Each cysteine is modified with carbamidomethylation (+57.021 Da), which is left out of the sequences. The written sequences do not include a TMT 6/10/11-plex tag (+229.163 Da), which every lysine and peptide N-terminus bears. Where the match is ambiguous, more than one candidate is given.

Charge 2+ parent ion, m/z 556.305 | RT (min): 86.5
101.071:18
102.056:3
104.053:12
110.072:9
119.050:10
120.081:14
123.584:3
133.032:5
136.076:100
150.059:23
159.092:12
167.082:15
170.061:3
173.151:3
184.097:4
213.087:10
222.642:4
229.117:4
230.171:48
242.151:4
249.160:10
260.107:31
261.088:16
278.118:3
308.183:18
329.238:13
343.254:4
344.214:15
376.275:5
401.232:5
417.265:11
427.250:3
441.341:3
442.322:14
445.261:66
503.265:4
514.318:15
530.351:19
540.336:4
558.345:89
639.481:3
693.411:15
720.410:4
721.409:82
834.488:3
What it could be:
* NTLYLQM (confidence 75%)
* NTIYLQM (confidence 25%)
Interpreted peaks (top candidate): [(136.076, "imm Y"), (558.345, "b3"), (721.409, "b4"), (445.261, "b2"), (230.171, "cleaved tag"), (260.107, "y2-H2O"), (150.059, "y1"), (530.351, "a3"), (101.071, "imm Q"), (261.088, "y2-NH3"), (693.411, "a4"), (344.214, "b1"), (104.053, "imm M"), (417.265, "a2"), (540.336, "b3-H2O"), (242.151, "int(LQ)"), (427.250, "b2-H2O"), (834.488, "b5"), (278.118, "y2")]

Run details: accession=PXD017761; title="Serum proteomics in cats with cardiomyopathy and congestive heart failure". This sample is of Felis catus origin. Recorded for this sample: material: serum. Digestion: trypsin. Instrument: Q Exactive.